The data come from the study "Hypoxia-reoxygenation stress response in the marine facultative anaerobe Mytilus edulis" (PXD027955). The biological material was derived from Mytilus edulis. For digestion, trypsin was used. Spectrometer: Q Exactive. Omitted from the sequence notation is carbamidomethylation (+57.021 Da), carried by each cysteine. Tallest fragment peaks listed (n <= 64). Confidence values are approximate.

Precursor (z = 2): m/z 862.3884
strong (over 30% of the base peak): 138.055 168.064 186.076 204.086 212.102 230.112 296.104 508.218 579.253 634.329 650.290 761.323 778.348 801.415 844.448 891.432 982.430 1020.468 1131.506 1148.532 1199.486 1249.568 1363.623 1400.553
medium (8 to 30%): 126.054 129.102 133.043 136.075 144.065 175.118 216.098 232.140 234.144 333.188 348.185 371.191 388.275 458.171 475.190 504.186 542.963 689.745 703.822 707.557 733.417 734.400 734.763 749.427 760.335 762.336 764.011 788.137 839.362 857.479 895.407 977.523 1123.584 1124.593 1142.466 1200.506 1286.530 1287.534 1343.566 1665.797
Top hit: ASAMNTQELQAACNSK (very strong)
Share of listed intensity explained: 46%
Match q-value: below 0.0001
Source protein: TNFSF10 (MEDL_10422, A0A8S3QM36)
Location: 134-149
Protein's organism: Mytilus edulis
Order taken from the database: A1-A3, S15-K16
Assignments: 129.102: y1-H2O, 133.043: immonium C(cam), 212.102: b3-H2O, 216.098: internal NT, 230.112: b3, 234.144: y2, 348.185: y3, 371.191: internal QEL, 458.171: b5-NH3, 475.190: b5, 508.218: y4, 579.253: y5, 650.290: y6, 760.335: y7-H2O, 761.323: y7-NH3, 778.348: y7, 891.432: y8, 1020.468: y9, 1131.506: y10-NH3, 1148.532: y10, 1249.568: y11, 1363.623: y12